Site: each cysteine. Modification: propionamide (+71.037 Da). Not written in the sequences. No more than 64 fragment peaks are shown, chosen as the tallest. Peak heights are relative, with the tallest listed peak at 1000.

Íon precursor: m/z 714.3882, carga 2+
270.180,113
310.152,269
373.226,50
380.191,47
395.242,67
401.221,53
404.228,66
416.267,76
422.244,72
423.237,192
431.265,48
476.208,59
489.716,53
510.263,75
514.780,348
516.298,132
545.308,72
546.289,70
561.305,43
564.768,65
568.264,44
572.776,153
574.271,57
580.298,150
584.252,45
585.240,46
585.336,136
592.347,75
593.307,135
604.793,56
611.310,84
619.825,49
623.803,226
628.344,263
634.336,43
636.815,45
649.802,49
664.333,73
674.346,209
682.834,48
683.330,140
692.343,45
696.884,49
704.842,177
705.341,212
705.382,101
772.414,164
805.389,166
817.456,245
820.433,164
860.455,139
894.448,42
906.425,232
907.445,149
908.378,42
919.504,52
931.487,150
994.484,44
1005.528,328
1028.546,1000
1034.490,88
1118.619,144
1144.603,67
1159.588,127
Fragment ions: 422.244 is y3, 592.347 is y5, 817.456 is y7, 1005.528 is y9, 1118.619 is y10, 628.344 is y11^2+, 310.152 is b3, 423.237 is b4, 510.263 is b5, 611.310 is b6, 404.228 is y3-H2O, 619.825 is y11-NH3^2+, 593.307 is b6-H2O, 395.242 is a4, 705.382 is precursor-H2O^2+
Peptide: ATHLSTPQGLQFK
Certainty: 0.99
Also possible: none
Theoretical neutral mass: 1426.7569 Da | Mass error: +3.5 ppm | Share of listed intensity explained: 27% | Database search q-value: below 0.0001 | Protein match: Tenascin-R (TNR, Q92752) | Protein's organism: Homo sapiens | Precursor neutral mass: 1426.762 Da | Specificity: one end was not made by the enzyme

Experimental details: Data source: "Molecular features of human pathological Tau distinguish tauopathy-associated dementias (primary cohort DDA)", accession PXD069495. The biological source of the sample is Homo sapiens. The digestion used trypsin. Instrument = timsTOF Pro.